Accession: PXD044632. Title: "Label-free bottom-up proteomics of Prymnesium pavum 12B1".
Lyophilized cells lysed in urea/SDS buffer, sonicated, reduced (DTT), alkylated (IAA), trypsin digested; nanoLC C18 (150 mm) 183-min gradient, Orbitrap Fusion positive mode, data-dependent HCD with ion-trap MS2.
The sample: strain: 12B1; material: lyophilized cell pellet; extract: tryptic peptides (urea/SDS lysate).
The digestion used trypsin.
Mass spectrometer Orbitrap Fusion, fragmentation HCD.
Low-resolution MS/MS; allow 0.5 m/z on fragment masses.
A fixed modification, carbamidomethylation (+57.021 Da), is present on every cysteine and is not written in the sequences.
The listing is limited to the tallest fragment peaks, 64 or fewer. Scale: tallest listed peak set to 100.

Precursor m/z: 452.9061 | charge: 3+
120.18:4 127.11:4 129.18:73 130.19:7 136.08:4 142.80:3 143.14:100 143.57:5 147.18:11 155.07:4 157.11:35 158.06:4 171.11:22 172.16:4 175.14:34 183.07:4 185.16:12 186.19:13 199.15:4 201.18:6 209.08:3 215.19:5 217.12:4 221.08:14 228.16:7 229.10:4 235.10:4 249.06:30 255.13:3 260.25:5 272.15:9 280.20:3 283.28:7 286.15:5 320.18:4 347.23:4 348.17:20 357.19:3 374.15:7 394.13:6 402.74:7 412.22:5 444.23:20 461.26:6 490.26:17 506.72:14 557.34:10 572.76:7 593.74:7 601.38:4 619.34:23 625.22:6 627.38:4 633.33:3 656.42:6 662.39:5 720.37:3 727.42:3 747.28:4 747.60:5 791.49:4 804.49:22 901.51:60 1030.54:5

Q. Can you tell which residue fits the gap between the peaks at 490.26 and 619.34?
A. Measured gap 129.08 versus residue mass 129.04: a match to glutamate (E).

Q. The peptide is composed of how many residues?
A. Its length is 13 residues.

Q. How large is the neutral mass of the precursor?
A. (m/z − 1.00728) × 3 = 1355.696 Da.

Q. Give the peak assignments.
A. y1 (175.14) | y4 (490.26) | y5 (619.34) | y6^2 (374.15) | y7 (804.49) | y7^2 (402.74) | y8 (901.51) | y9 (1030.54) | y11^2 (593.74) | b2 (171.11) | b3 (228.16) | y1-H2O (157.11) | y2-H2O (272.15) | y5-H2O (601.38) | y9-H2O^2 (506.72) | a2 (143.14)

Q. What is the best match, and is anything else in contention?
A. AVGVEPGKESIDR (prob. 0.99)

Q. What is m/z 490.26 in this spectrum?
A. The signal at m/z 490.26 corresponds to y4, namely the last 4 residues (SIDR), charge 1+.